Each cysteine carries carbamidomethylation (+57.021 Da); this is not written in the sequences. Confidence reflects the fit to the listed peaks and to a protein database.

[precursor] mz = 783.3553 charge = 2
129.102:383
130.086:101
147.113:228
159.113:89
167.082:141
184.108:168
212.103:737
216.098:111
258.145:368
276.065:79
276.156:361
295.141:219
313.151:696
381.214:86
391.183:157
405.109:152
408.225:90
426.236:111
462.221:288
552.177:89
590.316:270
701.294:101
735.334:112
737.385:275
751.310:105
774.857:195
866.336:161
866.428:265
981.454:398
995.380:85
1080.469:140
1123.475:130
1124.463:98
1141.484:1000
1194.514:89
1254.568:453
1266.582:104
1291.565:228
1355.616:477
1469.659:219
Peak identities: no ion series assigned
Sequences that fit: none found
Measured neutral mass: 1564.696 Da

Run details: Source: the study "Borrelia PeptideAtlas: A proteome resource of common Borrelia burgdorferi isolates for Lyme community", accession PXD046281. The sample analysed here came from Borreliella burgdorferi. The sample: run type: fraction series; strain: B31-5A4; extract: total proteome, high pH reversed-phase fractionation; fraction: fraction 7.